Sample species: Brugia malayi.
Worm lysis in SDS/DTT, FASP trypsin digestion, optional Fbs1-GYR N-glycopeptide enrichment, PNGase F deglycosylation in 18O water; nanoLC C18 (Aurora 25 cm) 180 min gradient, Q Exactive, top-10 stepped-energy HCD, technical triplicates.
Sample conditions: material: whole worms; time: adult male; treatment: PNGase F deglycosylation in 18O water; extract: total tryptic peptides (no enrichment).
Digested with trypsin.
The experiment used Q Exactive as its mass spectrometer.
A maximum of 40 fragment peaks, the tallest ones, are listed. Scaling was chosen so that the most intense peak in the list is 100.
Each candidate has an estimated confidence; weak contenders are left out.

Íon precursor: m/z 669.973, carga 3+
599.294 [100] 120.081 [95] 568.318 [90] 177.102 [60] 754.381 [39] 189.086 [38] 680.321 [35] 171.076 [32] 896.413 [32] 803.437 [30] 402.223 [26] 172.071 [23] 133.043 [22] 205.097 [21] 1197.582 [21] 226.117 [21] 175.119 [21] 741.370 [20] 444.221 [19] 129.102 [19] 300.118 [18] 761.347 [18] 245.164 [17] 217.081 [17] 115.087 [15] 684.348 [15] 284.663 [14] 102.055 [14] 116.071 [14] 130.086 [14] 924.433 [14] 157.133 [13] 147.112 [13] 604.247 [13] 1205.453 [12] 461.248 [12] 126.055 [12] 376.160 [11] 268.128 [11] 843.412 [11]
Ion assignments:
147.11: y1+ +K
803.44: y8+
402.22: y8++
896.41: y16++
217.08: b2+ +SE
604.25: b5+ +C[+57.0215]AR
1205.45: b10+
129.10: y1-H2O+
130.09: y1-NH3+
189.09: a2+
102.06: imm. E
120.08: imm. F
133.04: imm. C(cam)
Candidates: {"SEC[+57.0215]ARPQC[+57.0215]SEPQGFGAVK": "uncertain, 60%"}